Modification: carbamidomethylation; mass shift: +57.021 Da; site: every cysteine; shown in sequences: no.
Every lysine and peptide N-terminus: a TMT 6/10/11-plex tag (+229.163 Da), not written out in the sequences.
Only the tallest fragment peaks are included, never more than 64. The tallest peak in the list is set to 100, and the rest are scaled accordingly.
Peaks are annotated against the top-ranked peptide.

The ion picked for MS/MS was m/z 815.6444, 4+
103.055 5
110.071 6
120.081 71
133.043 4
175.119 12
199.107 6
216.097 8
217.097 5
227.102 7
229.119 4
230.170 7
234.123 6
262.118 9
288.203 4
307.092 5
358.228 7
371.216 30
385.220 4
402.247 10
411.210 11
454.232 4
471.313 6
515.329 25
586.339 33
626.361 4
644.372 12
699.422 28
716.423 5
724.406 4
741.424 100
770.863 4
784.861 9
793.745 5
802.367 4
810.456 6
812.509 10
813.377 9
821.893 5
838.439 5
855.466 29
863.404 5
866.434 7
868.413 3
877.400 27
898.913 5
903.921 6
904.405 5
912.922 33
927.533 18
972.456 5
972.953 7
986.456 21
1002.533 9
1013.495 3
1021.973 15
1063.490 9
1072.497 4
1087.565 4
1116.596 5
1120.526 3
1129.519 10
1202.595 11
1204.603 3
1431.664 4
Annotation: y1+ +R 175.119, y2+ +I 288.203, y3+ +N 402.247, y4+ +I 515.329, y5+ +E 644.372, y6+ +P 741.424, y6++ 371.216, y7+ +N 855.466, y8+ +F 1002.533, b1+ +Q 358.228, b2+ +L 471.313, b3+ +D 586.339, b4+ +I 699.422, b5+ +L 812.509, b6+ +D 927.533, b7+ +C 1087.565, b8+ +N[Deamidated] 1202.595, b11+ +GGD 1431.664, b12++ +H 784.861, b13++ +G 813.377, b14++ +Q 877.400, b15++ +A 912.922, b16++ +F 986.456, b17++ +A 1021.973, b18++ +T 1072.497, b19++ +N 1129.519, y3-NH3+ 385.220, y5-H2O+ 626.361, y7-NH3+ 838.439, b15-H2O++ 903.921, b15-NH3++ 904.405, b18-H2O++ 1063.490, internal PE-CO 199.107, internal TN 216.097, internal PE 227.102, internal LD 229.119, internal NF-CO 234.123, internal NF 262.118, internal NPEI 454.232, H immonium 110.071, F immonium 120.081, C(cam) immonium 133.043, cleaved tag 230.170
Best candidate: QLDILDCN[Deamidated]GGDHGQAFATNFNPEINIR
Est. probability: 0.98
PTMs: deamidation on N8 | Monoisotopic mass: 3258.5567 Da | Precursor mass error: -2.5 ppm | Share of listed intensity explained: 86% | Cleavages seen: 24 of 26 | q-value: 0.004 | Precursor neutral mass: 3258.548 Da

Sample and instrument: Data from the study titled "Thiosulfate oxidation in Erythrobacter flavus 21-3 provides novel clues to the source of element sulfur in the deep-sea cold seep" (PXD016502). Sample: Qipengyuania flava. The sample: strain: 21-3; genome: CP032228; material: cells; genotype: wild type; medium: 2216E marine broth in artificial seawater. Protease: trypsin. The spectra come from Q Exactive Plus, and fragmentation was by HCD.